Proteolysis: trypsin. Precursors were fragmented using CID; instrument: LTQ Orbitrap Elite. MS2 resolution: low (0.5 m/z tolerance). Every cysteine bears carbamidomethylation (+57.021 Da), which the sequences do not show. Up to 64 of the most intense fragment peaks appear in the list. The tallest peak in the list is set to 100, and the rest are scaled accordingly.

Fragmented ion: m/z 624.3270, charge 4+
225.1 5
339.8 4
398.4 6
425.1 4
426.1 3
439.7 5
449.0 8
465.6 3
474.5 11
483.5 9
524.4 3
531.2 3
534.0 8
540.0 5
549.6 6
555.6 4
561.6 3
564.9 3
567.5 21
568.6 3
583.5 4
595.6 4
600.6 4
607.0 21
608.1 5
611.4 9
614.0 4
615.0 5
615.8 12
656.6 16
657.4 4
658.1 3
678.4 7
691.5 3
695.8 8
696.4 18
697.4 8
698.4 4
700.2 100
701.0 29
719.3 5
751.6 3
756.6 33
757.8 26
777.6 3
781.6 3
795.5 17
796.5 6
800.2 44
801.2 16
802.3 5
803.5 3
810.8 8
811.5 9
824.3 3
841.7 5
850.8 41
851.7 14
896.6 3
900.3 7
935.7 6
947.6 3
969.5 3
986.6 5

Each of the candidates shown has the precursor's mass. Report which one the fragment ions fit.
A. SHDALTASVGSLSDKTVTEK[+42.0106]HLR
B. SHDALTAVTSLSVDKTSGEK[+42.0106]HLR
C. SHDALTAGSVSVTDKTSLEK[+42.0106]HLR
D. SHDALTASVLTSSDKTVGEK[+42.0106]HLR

B: SHDALTAVTSLSVDKTSGEK[+42.0106]HLR. For the b and y ions, the match counts are 16 for A, 29 for B, 15 for C and 18 for D.

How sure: very likely, 90%
Other contenders: SHDALTAVTSLSVDK[+42.0106]TSGEKHLR - long shot, 5%
Fragment annotation, assuming the first:
b2	225.1
y3	425.1
b9^2	449.0
b5	524.4
y15^3	567.5
y10^2	607.0
y11^2	656.6
b7-H2O	678.4
b7	696.4
b7+i	697.4
y12^2	700.2
y13^2	756.6
y6	781.6
b8	795.5
b8+i	796.5
y14^2	800.2
y15^2	850.8
b9	896.6
y17^2	935.7
y8	969.5